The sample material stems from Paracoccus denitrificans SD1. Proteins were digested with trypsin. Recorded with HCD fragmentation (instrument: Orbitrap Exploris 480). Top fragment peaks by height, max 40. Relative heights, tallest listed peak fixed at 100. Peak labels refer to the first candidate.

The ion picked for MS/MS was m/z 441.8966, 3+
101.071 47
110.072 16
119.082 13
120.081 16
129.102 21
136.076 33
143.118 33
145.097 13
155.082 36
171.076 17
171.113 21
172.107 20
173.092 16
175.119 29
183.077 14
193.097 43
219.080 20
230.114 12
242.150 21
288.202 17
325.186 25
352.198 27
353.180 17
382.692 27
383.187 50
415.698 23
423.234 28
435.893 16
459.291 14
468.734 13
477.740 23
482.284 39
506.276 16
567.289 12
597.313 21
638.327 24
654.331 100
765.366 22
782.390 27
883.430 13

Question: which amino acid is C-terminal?
Arginine (R)

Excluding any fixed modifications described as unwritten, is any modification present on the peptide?
No.

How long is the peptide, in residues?
13 residues in total.

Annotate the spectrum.
175.119: y1+ +R | 288.202: y2+ +L | 482.284: y4+ +GH | 597.313: y5+ +D | 654.331: y6+ +G | 782.390: y7+ +Q | 883.430: y8+ +T | 477.740: y9++ +A | 765.366: y7-NH3+ | 382.692: y7-H2O++ | 383.187: y7-NH3++ | 468.734: y9-H2O++ | 183.077: b2-NH3+ | 352.198: b4-H2O+ | 353.180: b4-NH3+ | 423.234: b5-H2O+ | 101.071: a1+ | 172.107: a2+ | 435.893: precursor-H2O+++ | 143.118: GL-CO internal | 145.097: AT-CO internal | 155.082: AT-H2O internal | 171.113: GL internal | 173.092: AT internal | 230.114: TQ internal | 242.150: AGL internal | 110.072: Imm-H

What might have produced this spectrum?
QAGLATQGDGHLR, 0.99